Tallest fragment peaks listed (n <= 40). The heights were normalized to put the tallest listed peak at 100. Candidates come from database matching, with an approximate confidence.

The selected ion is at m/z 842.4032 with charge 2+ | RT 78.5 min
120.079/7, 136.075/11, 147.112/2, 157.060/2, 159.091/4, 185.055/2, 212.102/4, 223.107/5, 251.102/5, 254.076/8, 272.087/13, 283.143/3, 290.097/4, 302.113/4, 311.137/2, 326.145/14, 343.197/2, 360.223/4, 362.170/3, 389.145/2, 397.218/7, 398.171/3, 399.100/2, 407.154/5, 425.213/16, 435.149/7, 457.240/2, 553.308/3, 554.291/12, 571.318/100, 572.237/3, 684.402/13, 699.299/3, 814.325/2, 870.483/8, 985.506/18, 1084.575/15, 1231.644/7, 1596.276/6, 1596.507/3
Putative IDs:
* N[+0.9840]SSYFVDWIPNNVK, confident
Mods: deamidation on N1; Elemental formula: C78H110N18O24; Theoretical neutral mass: 1682.7940 Da; Protein: Tubulin beta chain (A0A3Q0KDZ1); Residues: 337-350
Annotation: 147.112 = y1, 360.223 = y3, 571.318 = y5, 684.402 = y6, 870.483 = y7, 985.506 = y8, 1084.575 = y9, 1231.644 = y10, 290.097 = b3, 699.299 = b6, 814.325 = b7, 343.197 = y3-NH3, 457.240 = y4-NH3, 554.291 = y5-NH3, 185.055 = b2-H2O, 272.087 = b3-H2O, 435.149 = b4-H2O, 212.102 = PN internal, 223.107 = SY-CO internal, 251.102 = SY internal, 283.143 = YF-CO internal, 302.113 = DW internal, 311.137 = YF internal, 326.145 = PNN internal, 362.170 = FVD internal, 398.171 = SYF internal, 425.213 = PNNV internal, 120.079 = F immonium, 136.075 = Y immonium, 159.091 = W immonium

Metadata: The material is from Schistosoma mansoni. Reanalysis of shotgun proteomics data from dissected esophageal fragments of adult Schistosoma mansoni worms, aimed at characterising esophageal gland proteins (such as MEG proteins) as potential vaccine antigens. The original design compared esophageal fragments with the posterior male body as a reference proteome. Sample details: material: esophageal fragment of adult worm; time: adult, 45 days after mouse infection. The proteins were cleaved with trypsin. The mass spectrometer was Q Exactive HF.